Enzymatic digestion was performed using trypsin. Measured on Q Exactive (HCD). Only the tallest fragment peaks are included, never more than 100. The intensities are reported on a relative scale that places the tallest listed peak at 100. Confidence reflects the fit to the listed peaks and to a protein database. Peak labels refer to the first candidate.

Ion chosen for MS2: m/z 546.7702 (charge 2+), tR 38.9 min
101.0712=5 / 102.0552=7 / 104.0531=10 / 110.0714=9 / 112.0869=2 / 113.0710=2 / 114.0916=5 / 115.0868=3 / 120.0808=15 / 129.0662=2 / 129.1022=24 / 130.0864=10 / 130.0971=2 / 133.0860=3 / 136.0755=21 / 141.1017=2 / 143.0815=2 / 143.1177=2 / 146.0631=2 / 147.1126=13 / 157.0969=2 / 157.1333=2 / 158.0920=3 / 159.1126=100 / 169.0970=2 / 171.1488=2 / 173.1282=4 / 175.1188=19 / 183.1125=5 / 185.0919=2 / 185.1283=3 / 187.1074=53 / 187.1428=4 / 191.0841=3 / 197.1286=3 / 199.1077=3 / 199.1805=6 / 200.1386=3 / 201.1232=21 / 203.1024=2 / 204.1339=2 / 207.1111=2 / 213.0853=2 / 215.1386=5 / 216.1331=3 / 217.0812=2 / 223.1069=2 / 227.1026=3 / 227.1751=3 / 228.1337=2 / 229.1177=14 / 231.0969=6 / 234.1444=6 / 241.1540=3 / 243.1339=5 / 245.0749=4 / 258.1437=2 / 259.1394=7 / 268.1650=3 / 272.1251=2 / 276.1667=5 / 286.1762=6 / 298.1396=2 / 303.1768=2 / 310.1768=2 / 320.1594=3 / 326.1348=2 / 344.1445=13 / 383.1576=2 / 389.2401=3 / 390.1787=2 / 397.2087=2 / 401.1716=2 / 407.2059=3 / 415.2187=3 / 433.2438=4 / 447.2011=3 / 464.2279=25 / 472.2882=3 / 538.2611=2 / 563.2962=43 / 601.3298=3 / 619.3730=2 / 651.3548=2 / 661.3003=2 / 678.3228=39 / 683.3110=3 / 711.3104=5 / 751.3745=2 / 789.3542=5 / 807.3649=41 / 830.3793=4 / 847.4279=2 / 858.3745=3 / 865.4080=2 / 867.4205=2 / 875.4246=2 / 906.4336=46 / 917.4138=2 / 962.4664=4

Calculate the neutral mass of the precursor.
A neutral mass of 1091.526 Da follows from (m/z − 1.00728) × 2.

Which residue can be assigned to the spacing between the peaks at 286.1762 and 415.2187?
Taking the difference yields 129.0425, in agreement with glutamate (E), residue mass 129.0426.

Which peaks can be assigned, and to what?
159.1126 = a2; 187.1074 = b2; 906.4336 = y8; 563.2962 = y5; 807.3649 = y7; 678.3228 = y6; 464.2279 = y4; 129.1022 = int VG-CO; 201.1232 = int VE-CO; 175.1188 = y1; 229.1177 = int VE; 344.1445 = int VED; 104.0531 = M immonium; 102.0552 = E immonium; 259.1394 = y2-NH3; 286.1762 = b3; 789.3542 = y7-H2O; 276.1667 = y2; 245.0749 = int ED; 415.2187 = b4; 268.1650 = b3-H2O; 158.0920 = y1-NH3; 407.2059 = y3; 447.2011 = y4-NH3; 112.0869 = R-NH3 immonium; 217.0812 = int ED-CO; 272.1251 = int DVG; 661.3003 = y6-NH3; 397.2087 = b4-H2O; 157.0969 = int VG; 538.2611 = precursor-NH3++; 326.1348 = int VED-H2O; 169.0970 = b2-H2O; 390.1787 = y3-NH3

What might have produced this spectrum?
SVVEDVGMTR
Conf.: 0.99